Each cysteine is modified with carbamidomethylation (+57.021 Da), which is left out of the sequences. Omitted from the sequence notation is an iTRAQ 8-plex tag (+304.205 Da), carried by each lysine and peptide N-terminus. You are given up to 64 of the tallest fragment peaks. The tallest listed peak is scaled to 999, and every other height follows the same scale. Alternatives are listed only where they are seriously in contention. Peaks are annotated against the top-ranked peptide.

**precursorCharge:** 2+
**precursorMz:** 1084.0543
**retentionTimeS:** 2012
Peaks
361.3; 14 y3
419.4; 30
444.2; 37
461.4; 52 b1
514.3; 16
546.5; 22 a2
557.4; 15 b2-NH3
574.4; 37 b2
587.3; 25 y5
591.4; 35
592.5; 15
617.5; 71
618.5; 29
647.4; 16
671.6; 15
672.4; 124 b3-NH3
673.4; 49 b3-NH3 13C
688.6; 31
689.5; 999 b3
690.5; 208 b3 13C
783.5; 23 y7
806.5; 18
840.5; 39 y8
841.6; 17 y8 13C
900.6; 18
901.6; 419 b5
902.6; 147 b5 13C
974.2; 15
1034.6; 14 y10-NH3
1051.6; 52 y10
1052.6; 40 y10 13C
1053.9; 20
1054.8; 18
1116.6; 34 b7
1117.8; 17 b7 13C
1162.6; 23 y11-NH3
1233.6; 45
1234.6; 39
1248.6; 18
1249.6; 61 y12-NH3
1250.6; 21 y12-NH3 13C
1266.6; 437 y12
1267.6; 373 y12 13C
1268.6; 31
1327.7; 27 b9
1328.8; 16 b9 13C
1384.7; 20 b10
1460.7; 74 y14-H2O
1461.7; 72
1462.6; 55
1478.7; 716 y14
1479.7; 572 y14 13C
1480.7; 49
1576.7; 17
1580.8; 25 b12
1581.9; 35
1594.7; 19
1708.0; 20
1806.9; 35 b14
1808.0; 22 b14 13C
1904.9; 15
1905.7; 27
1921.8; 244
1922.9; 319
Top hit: RLDPDSQPNGPVPEDAR, probability 99%
Mods: only the fixed ones
Calculated mass: 2166.0972 Da
Mass error: -1.5 ppm
Intensity explained: 77%
Cleavages seen: 9 of 16
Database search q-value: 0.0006
Source protein: Protein FAM246A-like (LOC120095536, A0A8I6AW96)
Location: 29-45
Residues whose order the peaks leave open: P4-D5, S6-Q7, P8-N9, P11-V12, P13-E14, D15-R17

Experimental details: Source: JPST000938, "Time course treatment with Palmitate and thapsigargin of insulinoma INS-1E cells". This one is from Rattus rattus. The sample: material: INS-1E insulinoma cells; strain: INS-1E. Peptides were produced with trypsin as the protease. The spectra come from LTQ Orbitrap Velos, and fragmentation was by CID. Low-resolution MS/MS; allow 0.5 m/z on fragment masses.